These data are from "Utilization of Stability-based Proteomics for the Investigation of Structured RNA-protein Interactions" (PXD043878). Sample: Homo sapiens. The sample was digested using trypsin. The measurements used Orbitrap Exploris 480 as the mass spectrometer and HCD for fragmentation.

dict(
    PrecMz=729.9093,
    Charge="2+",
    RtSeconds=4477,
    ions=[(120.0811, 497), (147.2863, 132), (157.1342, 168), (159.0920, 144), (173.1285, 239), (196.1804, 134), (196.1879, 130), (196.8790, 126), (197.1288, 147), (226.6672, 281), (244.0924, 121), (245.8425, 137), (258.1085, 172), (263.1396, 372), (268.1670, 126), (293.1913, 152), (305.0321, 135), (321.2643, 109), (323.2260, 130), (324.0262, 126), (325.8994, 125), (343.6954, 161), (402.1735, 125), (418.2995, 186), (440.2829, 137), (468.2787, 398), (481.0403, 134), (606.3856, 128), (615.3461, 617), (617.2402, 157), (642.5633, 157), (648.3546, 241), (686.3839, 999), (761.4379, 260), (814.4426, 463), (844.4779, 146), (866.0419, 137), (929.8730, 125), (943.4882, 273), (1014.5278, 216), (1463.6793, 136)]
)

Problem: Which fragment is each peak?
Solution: 844.4779: y8+ | 468.2787: b1+ +[+304.2071]-Y | 615.3461: b2+ +F | 686.3839: b3+ +A | 814.4426: b4+ +Q | 943.4882: b5+ +E | 1014.5278: b6+ +A | 440.2829: a1+ | 258.1085: QE internal | 120.0811: Imm-F

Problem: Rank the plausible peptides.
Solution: [+304.2071]-YFAQEALTVL, firm, 99%

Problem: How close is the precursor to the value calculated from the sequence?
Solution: Calculation gives m/z 729.9118, hence an error of -3.4 ppm.